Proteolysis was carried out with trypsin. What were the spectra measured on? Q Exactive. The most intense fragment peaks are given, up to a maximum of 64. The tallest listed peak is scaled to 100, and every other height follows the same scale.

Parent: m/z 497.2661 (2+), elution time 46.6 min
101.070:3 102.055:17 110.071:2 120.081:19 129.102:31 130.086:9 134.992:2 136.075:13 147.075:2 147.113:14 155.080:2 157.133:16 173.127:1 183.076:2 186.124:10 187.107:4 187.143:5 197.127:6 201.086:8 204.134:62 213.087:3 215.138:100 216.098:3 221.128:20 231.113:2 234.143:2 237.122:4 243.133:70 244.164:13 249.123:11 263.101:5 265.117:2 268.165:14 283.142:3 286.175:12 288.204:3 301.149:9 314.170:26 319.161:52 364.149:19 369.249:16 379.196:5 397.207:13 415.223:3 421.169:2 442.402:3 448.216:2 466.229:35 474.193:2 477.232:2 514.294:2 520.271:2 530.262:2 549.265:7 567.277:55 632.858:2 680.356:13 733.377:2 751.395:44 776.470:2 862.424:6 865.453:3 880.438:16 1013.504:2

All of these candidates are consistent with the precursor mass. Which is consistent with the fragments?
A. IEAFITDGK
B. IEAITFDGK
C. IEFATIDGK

The answer is B. Matched b and y ions by option: 8 for A, 10 for B and 6 for C.

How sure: 0.99
Ions assigned: Imm-E at 102.055 | Imm-F at 120.081 | y1-H2O at 129.102 | y1-NH3 at 130.086 | y1 at 147.113 | int. EA-H2O at 183.076 | y2-H2O at 186.124 | y2-NH3 at 187.107 | int. EA at 201.086 | y2 at 204.134 | a2 at 215.138 | int. TF-CO at 221.128 | int. TF-H2O at 231.113 | b2 at 243.133 | int. TF at 249.123 | int. FD at 263.101 | a3 at 286.175 | y3-H2O at 301.149 | b3 at 314.170 | y3 at 319.161 | int. TFD at 364.149 | int. TFDG at 421.169 | y4-H2O at 448.216 | y4 at 466.229 | int. ITFD at 477.232 | y5-H2O at 549.265 | y5 at 567.277 | y6 at 680.356 | y7 at 751.395 | y8-H2O at 862.424 | y8 at 880.438